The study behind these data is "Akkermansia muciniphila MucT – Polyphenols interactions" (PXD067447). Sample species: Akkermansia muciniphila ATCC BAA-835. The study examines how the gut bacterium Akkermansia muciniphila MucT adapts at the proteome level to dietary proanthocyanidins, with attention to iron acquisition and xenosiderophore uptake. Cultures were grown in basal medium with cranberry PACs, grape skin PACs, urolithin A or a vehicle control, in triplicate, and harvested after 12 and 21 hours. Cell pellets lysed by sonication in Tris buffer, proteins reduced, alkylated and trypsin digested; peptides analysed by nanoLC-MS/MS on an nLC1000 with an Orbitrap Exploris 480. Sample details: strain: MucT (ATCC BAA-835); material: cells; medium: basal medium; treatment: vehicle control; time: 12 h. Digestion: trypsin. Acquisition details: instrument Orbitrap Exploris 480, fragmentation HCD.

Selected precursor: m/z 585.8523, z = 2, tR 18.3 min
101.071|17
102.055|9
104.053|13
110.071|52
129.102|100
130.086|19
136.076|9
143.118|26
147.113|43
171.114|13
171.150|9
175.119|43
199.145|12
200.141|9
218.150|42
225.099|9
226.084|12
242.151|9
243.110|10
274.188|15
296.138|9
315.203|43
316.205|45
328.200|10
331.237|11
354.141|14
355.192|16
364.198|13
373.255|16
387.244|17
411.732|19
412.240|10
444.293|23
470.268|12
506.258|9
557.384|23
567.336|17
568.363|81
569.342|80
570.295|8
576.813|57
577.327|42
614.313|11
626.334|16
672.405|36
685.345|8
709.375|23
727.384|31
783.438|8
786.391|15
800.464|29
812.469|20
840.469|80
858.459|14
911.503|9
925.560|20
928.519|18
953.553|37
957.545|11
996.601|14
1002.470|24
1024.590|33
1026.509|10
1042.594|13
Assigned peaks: y_1 +K (147.113); y_2 +A (218.150); y_3 +L (331.237); b_6 (626.334); b_7 +T (727.384); b_7++ (364.198); b_8 +L (840.469); b_9 +L (953.553); b_10 +A (1024.590); y_1-H2O (129.102); y_1-NH3 (130.086); y_2-H2O (200.141); b_7-H2O (709.375); b_7-H2O++ (355.192); b_8-H2O++ (411.732); a_8 (812.469); a_9 (925.560); a_10 (996.601)
Assignment: RNGLNATLLAK [50%]; RNGLNATILAK [50%]
Measured neutral mass: 1169.690 Da